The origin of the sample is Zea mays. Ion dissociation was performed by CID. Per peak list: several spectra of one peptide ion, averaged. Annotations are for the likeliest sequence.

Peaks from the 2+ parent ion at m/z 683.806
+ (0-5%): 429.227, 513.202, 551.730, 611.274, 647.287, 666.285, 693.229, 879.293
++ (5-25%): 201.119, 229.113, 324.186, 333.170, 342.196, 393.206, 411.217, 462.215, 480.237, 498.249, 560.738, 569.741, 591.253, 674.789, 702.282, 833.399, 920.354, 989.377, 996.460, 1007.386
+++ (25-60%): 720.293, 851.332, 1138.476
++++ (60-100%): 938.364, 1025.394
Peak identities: 333.170: y3, 462.215: y4, 591.253: y5, 720.293: y6, 851.332: y7, 938.364: y8, 1025.394: y9, 513.202: y9 2+, 1138.476: y10, 569.741: y10 2+, 229.113: b2, 342.196: b3, 429.227: b4, 702.282: y6-H2O, 920.354: y8-H2O, 1007.386: y9-H2O, 560.738: y10-H2O 2+, 324.186: b3-H2O, 411.217: b4-H2O, 498.249: b5-H2O, 201.119: a2, 674.789: p-H2O 2+
Top candidate: EVLSSMEEEADK
How sure: secure, 99%
PTMs: none
Monoisotopic mass: 1365.5970 Da
Share of listed intensity explained: 89%
Bonds covered: 8 of 11
Stretches of unproven order: E1-V2, A10-K12